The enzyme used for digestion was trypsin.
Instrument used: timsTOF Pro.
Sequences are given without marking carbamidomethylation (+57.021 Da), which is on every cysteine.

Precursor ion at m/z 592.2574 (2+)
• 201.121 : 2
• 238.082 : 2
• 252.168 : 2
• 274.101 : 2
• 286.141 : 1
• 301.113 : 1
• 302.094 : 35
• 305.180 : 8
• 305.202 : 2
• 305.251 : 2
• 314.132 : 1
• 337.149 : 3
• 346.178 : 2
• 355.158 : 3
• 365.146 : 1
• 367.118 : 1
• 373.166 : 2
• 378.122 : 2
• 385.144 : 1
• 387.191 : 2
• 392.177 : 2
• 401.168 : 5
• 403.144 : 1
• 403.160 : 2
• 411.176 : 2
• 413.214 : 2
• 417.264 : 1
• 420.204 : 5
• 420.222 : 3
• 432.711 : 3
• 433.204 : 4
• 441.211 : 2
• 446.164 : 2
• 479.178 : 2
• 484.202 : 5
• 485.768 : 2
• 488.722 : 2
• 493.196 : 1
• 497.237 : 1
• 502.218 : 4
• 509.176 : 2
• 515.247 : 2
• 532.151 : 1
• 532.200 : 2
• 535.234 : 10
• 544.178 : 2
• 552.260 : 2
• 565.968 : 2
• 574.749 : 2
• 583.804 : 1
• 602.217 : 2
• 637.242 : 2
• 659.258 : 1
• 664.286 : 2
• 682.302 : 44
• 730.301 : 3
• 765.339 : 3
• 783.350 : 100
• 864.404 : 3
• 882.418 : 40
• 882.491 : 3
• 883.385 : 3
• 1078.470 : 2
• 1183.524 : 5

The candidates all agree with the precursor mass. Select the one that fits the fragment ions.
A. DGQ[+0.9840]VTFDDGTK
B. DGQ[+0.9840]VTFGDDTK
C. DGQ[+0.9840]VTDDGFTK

Option A, DGQ[+0.9840]VTFDDGTK.

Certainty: good
Fragment assignments: 201.121 internal VT, 274.101 a_3, 286.141 internal GQ[+0.9840]V, 302.094 b_3, 305.180 y_3, 392.177 y_7^2, 401.168 b_4, 420.204 y_4, 432.711 y_8-H2O^2, 433.204 y_8-NH3^2, 479.178 internal TFDD, 484.202 b_5-H2O, 497.237 y_9-H2O^2, 502.218 b_5, 535.234 y_5, 664.286 y_6-H2O, 682.302 y_6, 765.339 y_7-H2O, 783.350 y_7, 864.404 y_8-H2O, 882.418 y_8